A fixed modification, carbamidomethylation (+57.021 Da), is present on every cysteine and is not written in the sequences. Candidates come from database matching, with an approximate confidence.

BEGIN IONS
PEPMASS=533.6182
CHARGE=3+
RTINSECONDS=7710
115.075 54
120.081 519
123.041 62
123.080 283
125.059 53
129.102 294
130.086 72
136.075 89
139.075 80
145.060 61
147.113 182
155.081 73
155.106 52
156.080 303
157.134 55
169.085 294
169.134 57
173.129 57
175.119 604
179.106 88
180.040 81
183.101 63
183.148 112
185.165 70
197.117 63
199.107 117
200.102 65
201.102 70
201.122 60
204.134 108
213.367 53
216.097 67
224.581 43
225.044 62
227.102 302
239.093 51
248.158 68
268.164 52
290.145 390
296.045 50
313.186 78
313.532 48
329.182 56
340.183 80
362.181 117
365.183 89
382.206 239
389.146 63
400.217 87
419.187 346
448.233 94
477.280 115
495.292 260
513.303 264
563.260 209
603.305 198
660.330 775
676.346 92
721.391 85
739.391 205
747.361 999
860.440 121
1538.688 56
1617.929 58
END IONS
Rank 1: QALSLPELSGALEDR
Estimated probability: 99%
Modified residues: none
Calculated mass: 1597.8312 Da
Precursor error: +1.0 ppm
Explained intensity: 55%
From protein: Ankyrin repeat and SAM domain-containing protein 3 (Anks3, Q9CZK6)
Position in protein: 612-626
Taxon: Mus musculus
Peptide ends: one end was not made by the enzyme
Order not fixed by the main ion series: Q1-A2, P6-E7, A11-L12
Fragment matches: int(SG) (145.060) | int(LS-CO) (173.129) | y1 (175.119) | int(PE-CO) (199.107) | b2 (200.102) | int(LS) (201.122) | int(SGA) (216.097) | int(PE) (227.102) | y2 (290.145) | b3 (313.186) | int(LSGA) (329.182) | int(LPE) (340.183) | b4-H2O (382.206) | b4 (400.217) | y3 (419.187) | b5-H2O (495.292) | b5 (513.303) | y5 (603.305) | y6 (660.330) | b7-H2O (721.391) | b7 (739.391) | y7 (747.361) | y8 (860.440)

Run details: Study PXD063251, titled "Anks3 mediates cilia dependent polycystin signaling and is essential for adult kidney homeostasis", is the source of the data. The sample derives from Mus musculus. Sample conditions: strain: Pkd1 flox/flox; Pax8rtTA; TetOCre; material: primary kidney cell culture; extract: anti-Anks3 immunoprecipitate, 75 kDa gel band. Peptides were produced with trypsin as the protease. The mass spectrometer used for acquisition was Q Exactive Plus.